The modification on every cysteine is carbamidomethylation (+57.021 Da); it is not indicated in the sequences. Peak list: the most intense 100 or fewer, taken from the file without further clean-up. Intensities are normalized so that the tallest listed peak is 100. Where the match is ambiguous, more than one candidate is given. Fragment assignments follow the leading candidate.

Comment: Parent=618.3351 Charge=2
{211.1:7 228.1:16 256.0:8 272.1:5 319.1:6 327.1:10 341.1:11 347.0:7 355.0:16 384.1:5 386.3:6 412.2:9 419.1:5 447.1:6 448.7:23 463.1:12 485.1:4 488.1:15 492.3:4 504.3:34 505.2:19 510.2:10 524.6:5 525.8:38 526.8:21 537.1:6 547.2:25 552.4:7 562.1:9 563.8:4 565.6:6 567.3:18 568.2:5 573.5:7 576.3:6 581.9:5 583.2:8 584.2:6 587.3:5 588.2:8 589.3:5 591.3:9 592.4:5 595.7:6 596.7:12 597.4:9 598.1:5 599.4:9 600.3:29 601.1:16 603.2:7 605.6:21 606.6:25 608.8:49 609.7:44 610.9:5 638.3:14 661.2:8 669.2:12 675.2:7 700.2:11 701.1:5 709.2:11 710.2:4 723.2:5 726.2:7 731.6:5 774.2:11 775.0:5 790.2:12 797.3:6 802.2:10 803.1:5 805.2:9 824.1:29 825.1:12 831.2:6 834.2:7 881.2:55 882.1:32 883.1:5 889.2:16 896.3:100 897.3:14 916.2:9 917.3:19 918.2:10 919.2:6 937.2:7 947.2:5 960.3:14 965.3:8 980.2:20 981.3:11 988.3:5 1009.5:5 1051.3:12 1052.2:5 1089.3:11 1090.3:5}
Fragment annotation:
  347.0 y3 +VTK
  510.2 y4 +Y
  567.3 y5 +G
  638.3 y6 +A
  709.2 y7 +A
  824.1 y8 +D
  881.2 y9 +G
  980.2 y10 +V
  547.2 y11²⁺ +L
  256.0 b3 +AAL
  355.0 b4 +V
  412.2 b5 +G
  598.1 b7 +DA
  669.2 b8 +A
  726.2 b9 +G
  889.2 b10 +Y
  988.3 b11 +V
  1089.3 b12 +T
  228.1 a3
  327.1 a4
  384.1 a5
  568.2 y5 iso1
  710.2 y7 iso1
  825.1 y8 iso1
  882.1 y9 iso1
  981.3 y10 iso1
  1090.3 b12 iso1
Possible identities:
1. AALVGDAAGYVTK 0.99
Precursor mass error: -0.1 ppm
Cleavages seen: 11 of 12
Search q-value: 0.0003
Order not fixed by the main ion series: none

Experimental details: This sample is of Ceratopteris richardii origin. Conditions of this sample: run type: fraction series; material: frond extract; extract: native extract, size exclusion chromatography. Proteolysis: trypsin. Source instrument: Orbitrap Fusion. Fragments were measured at unit resolution, so match them within 0.5 m/z.